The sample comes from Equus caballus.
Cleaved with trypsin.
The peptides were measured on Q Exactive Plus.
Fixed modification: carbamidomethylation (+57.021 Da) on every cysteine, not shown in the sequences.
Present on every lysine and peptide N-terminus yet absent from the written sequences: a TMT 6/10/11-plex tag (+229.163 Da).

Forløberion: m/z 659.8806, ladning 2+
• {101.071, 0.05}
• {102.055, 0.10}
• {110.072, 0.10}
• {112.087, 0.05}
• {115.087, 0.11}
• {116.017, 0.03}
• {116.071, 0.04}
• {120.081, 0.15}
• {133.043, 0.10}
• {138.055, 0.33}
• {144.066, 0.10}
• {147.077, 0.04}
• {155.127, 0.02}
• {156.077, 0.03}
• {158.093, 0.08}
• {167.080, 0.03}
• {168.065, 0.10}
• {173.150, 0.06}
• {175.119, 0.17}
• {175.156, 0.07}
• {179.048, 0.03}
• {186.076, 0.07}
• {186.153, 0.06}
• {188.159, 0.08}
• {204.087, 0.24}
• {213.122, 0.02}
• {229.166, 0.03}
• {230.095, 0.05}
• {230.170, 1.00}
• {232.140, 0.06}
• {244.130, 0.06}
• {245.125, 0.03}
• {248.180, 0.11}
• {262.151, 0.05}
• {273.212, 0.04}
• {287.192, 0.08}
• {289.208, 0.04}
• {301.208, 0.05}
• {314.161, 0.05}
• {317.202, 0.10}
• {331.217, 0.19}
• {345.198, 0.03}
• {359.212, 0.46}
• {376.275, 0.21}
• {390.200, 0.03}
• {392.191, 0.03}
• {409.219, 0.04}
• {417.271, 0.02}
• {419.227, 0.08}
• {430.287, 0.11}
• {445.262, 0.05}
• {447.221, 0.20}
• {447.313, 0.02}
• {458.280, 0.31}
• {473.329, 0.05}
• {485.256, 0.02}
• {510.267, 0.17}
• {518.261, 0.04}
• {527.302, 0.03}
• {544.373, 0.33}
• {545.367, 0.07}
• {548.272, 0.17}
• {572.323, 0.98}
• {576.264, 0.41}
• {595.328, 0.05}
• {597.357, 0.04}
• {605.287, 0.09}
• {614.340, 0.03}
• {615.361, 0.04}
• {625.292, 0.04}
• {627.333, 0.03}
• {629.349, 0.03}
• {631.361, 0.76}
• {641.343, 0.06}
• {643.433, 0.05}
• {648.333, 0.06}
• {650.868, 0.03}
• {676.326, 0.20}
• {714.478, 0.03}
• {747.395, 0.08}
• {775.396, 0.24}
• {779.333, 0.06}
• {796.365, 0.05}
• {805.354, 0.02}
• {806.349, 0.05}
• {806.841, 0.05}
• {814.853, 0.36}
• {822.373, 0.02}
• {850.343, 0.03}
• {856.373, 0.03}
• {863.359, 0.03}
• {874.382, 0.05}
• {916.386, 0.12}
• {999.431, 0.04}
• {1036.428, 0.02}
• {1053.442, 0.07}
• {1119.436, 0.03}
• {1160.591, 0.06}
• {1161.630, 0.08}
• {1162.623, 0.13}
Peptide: SQCAVPAK
Reliability: highly likely, 90%
Molecular formula: C51[13C]8H101N13[15N]2O16S
Precursor mass error: -1.1 ppm
Share of listed intensity explained: 24%
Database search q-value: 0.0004
Species: Equus caballus
Precursor neutral mass: 1317.747 Da
Cleavage: one end was not made by the enzyme
Order taken from the database: none
Peak labels: 376.28 -> y1, 447.31 -> y2, 544.37 -> y3, 643.43 -> y4, 714.48 -> y5, 317.20 -> b1, 445.26 -> b2, 605.29 -> b3, 676.33 -> b4, 775.40 -> b5, 430.29 -> y2-NH3, 289.21 -> a1, 417.27 -> a2, 648.33 -> a4, 650.87 -> precursor-H2O^2+, 101.07 -> Q immonium, 133.04 -> C(cam) immonium, 230.17 -> whole tag